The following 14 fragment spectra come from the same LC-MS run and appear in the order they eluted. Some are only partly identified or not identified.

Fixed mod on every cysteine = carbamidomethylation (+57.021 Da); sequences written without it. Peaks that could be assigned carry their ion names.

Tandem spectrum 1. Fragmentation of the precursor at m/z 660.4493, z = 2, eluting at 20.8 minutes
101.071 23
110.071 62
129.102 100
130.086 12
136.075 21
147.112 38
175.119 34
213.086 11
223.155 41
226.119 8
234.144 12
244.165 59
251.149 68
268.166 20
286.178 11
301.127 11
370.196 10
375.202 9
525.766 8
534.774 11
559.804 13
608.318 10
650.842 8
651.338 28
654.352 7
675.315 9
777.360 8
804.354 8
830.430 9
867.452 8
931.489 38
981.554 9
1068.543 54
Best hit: no confident match

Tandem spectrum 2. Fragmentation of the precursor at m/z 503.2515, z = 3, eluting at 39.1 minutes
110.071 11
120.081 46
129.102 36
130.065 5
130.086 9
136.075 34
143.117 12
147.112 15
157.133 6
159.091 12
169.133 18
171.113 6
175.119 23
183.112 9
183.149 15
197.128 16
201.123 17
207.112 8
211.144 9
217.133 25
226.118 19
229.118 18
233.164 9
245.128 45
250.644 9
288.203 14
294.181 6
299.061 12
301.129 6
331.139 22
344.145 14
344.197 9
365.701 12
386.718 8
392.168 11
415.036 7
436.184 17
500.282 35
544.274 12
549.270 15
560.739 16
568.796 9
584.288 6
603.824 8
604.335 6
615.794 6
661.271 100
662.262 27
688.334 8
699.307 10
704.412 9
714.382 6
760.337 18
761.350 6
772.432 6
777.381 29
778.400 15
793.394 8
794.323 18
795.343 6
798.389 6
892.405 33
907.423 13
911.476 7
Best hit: unknown

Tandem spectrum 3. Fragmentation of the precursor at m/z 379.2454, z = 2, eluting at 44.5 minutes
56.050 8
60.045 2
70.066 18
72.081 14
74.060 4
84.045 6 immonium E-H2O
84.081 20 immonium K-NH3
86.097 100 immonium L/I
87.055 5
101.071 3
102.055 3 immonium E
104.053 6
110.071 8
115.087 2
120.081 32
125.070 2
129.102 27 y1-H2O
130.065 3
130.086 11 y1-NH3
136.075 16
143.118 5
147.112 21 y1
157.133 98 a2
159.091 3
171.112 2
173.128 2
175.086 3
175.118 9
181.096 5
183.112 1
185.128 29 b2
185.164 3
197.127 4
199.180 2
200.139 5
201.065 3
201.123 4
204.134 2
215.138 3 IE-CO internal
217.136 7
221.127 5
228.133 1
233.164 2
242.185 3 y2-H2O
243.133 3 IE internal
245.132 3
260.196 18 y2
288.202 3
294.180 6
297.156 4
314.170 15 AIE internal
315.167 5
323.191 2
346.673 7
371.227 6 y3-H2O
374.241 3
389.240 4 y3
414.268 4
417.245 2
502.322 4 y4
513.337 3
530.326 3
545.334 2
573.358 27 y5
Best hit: ALAIEIK - 45%; AIAIEIK - 45%
The sequence fits with Ile and with Leu.

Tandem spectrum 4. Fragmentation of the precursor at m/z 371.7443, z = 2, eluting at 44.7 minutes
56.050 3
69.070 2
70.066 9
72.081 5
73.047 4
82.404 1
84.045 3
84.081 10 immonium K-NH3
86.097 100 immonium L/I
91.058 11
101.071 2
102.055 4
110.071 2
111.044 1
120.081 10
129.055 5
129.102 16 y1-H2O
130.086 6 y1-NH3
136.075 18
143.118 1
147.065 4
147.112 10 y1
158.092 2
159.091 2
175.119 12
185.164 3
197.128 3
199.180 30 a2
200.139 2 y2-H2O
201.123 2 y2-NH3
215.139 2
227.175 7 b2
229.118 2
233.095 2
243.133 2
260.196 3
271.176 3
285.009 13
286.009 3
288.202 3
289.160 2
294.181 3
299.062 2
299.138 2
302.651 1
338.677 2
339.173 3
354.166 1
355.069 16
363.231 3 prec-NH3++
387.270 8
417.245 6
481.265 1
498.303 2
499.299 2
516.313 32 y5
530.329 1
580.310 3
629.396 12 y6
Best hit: LINAIAK - 35%; another sequence or form - 65%

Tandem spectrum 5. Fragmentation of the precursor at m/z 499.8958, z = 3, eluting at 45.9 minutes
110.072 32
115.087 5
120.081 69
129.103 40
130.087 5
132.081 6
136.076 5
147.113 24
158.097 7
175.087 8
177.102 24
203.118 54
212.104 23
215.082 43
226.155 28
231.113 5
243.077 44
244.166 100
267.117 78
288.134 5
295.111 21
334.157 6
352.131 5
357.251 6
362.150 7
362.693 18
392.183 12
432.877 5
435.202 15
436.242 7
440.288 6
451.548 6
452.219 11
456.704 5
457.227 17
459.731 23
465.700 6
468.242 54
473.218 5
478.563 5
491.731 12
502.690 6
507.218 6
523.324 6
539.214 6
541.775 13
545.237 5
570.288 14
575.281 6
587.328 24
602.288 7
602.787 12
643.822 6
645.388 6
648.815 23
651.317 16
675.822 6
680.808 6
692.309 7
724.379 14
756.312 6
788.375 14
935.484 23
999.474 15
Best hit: unknown

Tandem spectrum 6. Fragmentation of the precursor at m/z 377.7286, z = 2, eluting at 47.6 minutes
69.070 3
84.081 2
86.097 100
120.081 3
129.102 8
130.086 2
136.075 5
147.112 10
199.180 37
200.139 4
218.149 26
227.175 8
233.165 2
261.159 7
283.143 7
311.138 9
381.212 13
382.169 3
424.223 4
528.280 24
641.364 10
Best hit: unassigned

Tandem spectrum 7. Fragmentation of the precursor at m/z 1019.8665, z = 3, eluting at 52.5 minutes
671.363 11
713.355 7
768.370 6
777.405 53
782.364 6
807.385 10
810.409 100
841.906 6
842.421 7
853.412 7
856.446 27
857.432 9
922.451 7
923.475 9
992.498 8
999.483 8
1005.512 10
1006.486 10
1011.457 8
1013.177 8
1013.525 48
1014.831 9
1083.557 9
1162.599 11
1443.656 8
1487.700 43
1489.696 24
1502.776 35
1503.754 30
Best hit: unassigned

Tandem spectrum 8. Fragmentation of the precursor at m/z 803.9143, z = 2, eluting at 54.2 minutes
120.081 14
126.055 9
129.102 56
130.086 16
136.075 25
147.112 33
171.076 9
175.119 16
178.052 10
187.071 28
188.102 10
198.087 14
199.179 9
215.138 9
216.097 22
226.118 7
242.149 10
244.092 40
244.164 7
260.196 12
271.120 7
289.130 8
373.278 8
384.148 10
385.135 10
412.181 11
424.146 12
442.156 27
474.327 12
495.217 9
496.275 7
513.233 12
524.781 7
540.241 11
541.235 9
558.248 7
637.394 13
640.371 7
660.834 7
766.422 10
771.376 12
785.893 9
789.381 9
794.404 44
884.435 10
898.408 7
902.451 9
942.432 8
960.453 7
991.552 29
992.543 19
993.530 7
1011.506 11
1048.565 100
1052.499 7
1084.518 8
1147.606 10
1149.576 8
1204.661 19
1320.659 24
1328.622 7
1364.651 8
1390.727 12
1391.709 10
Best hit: not identified
Some peaks fit a peptide that may have been co-isolated: QSGEGVGPQEYTLIK (2+), giving y1 147.112, b2 216.097, y2 260.196, y3 373.278, y4 474.327, b6 558.248, y5 637.394, y8 991.552, y9 1048.565, y11 1204.661, y13 1390.727

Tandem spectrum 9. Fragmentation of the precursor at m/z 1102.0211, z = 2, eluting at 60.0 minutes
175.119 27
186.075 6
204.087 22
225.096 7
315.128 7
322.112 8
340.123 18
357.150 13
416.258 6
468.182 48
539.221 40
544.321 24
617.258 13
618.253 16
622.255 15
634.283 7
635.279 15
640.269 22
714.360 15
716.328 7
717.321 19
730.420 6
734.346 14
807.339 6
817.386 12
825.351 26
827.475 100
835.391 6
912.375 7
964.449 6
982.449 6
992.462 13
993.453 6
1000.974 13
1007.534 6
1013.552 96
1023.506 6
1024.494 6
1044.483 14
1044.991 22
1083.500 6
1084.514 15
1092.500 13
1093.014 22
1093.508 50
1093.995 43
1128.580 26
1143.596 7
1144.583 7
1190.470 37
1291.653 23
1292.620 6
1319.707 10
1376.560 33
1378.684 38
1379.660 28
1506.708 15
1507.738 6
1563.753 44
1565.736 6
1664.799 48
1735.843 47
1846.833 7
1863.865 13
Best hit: unassigned

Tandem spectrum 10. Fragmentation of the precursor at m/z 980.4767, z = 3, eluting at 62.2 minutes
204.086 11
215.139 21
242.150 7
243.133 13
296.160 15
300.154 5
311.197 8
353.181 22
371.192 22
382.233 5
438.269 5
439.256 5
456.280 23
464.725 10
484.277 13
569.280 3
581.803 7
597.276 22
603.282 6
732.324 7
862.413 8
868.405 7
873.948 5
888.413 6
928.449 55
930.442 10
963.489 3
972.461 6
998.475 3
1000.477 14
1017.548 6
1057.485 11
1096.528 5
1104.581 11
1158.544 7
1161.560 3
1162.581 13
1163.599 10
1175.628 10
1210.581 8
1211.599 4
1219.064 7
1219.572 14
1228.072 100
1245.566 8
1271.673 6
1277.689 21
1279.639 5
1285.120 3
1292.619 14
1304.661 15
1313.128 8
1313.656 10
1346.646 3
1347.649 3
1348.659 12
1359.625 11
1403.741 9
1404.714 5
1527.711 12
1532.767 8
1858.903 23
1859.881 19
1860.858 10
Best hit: no reliable match

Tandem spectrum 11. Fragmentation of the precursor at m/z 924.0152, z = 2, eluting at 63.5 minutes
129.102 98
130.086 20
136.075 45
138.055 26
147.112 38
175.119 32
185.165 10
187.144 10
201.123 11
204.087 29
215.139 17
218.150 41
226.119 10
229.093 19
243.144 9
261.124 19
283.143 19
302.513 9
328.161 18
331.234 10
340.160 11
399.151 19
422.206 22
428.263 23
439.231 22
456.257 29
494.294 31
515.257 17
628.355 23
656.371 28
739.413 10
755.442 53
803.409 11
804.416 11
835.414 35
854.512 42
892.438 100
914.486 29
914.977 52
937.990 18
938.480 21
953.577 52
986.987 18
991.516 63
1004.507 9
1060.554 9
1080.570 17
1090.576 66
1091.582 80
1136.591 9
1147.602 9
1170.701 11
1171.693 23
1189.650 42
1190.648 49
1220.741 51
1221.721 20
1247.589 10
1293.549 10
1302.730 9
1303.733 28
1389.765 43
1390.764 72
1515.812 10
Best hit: unassigned
Some peaks fit a peptide that may have been co-isolated: KNNVSLVVVGPEDYLAK (2+), giving y1 147.112, y2 218.150, b2 243.144, y3 331.234, b4 456.257, y4 494.294, b6 656.371, b7 755.442, y7 835.414, b8 854.512, y8 892.438, b9 953.577, y9 991.516, y10 1090.576, y11 1189.650, y12 1302.730, y13 1389.765

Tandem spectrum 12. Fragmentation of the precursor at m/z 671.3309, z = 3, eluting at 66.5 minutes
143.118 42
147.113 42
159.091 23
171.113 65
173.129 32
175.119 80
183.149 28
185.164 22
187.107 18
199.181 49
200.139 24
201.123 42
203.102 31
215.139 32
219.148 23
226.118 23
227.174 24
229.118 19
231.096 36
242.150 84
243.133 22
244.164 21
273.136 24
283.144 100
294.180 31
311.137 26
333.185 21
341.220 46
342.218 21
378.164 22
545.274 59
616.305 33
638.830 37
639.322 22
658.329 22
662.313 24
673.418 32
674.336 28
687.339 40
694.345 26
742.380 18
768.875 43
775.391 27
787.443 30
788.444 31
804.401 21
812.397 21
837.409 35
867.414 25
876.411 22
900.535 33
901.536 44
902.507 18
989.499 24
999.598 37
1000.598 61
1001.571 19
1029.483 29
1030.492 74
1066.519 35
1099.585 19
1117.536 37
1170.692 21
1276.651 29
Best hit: unknown

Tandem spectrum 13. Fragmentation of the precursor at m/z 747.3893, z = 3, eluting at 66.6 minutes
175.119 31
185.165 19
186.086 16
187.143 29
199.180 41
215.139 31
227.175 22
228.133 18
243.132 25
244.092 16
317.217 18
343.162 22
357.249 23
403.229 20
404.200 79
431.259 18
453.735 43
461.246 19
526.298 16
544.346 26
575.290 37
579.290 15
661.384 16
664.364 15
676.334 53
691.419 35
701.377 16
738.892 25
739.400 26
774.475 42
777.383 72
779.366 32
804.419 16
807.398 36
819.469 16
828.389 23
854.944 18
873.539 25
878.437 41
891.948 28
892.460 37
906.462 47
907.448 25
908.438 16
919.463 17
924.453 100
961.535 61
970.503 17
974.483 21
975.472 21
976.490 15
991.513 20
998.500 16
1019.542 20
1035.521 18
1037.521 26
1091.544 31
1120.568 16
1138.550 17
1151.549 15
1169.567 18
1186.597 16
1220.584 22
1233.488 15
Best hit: none found

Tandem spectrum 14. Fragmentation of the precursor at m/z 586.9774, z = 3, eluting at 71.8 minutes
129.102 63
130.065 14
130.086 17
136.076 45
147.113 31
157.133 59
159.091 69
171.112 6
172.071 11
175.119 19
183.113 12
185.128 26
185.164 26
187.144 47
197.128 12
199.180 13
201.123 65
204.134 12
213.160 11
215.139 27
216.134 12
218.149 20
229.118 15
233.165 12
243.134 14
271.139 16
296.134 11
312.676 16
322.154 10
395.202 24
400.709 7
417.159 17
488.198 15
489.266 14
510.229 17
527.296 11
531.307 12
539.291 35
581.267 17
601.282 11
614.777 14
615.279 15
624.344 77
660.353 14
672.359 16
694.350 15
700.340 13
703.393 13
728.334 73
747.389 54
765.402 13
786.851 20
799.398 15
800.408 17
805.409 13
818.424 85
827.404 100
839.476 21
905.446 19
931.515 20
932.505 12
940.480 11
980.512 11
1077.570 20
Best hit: not identified
Some peaks fit a peptide that may have been co-isolated: TGHIGDFVIASEEAIAK (3+), giving y1 147.113, y2 218.149, b3 296.134, b6 581.267, y6 660.353, b7 728.334, y7 747.389, y8 818.424, b8 827.404, y9 931.515

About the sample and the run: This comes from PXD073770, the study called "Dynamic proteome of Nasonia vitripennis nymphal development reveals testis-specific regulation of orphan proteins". Sample origin: Nasonia vitripennis. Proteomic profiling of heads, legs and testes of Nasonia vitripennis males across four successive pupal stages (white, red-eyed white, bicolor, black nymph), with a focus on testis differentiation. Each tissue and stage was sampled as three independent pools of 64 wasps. Proteins were subjected to digestion with trypsin. MS/MS acquired on Q Exactive HF.